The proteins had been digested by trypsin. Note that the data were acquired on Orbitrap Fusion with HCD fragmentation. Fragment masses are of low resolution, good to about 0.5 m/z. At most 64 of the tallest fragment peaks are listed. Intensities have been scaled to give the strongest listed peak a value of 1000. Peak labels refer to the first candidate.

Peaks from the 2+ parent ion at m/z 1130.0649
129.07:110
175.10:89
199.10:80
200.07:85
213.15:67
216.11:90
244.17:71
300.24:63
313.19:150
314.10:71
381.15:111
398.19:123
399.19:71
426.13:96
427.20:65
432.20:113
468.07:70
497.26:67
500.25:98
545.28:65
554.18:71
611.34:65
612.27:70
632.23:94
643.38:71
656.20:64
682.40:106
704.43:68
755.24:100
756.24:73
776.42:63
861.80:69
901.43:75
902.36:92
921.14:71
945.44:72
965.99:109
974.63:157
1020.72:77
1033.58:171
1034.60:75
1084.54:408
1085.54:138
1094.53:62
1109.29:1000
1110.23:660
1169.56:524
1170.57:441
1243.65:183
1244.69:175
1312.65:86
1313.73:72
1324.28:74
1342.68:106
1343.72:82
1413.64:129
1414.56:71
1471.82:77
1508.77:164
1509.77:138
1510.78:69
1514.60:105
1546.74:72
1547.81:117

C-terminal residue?
R = arginine.

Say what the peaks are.
* 175.10 = y1+
* 199.10 = b2-NH3+
* 216.11 = b2+
* 398.19 = b4-H2O+
* 432.20 = y3+
* 545.28 = y4+
* 682.40 = y5+
* 965.99 = y17++
* 1084.54 = y9+
* 1085.54 = y9+ isotope
* 1312.65 = y11+
* 1313.73 = y11+ isotope
* 1413.64 = y12+
* 1514.60 = y13+

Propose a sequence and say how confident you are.
NTISSLETTDLPAAYHIEQR (confidence 0.99)

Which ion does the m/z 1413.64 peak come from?
m/z 1413.64 is identified as y12+, representing the last 12 residues (TDLPAAYHIEQR), charge 1+.